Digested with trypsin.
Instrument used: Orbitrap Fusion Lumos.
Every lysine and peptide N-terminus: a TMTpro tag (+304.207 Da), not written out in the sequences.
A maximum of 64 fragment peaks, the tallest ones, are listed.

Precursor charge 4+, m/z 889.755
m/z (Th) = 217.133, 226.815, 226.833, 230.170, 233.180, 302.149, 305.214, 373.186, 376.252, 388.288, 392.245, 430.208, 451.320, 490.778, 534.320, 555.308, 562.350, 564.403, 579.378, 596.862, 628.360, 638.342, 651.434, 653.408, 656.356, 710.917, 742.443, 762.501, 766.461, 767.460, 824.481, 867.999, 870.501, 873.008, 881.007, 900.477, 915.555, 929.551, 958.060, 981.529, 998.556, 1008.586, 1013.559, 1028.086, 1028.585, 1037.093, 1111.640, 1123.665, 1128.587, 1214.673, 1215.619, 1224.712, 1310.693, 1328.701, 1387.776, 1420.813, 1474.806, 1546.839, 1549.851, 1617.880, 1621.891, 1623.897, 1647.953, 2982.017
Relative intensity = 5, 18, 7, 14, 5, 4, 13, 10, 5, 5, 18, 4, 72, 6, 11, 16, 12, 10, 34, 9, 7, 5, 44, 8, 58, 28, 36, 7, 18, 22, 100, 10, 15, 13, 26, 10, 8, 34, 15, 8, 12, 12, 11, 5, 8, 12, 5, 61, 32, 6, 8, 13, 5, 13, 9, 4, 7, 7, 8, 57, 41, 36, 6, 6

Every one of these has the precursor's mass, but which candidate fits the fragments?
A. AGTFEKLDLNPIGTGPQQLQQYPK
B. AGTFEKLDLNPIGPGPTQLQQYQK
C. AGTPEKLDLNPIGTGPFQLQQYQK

C, peptide AGTPEKLDLNPIGTGPFQLQQYQK. Counting the matched b and y ions gives 3 for A, 8 for B and 19 for C.

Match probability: 99%
Peak assignments: {"451.320": "y1+", "579.378": "y2+", "742.443": "y3+", "870.501": "y4+", "998.556": "y5+", "1111.640": "y6+", "376.252": "b1+", "534.320": "b3+", "596.862": "b6++", "653.408": "b7++", "710.917": "b8++", "767.460": "b9++", "1647.953": "b10+", "824.481": "b10++", "873.008": "b11++", "929.551": "b12++", "958.060": "b13++", "1008.586": "b14++", "1037.093": "b15++", "562.350": "y2-NH3+", "981.529": "y5-NH3+", "1028.086": "b15-H2O++", "1028.585": "b15-NH3++", "1214.673": "b18-NH3++", "302.149": "internal GPF", "373.186": "internal PFQ", "430.208": "internal GPFQ", "305.214": "tag ion"}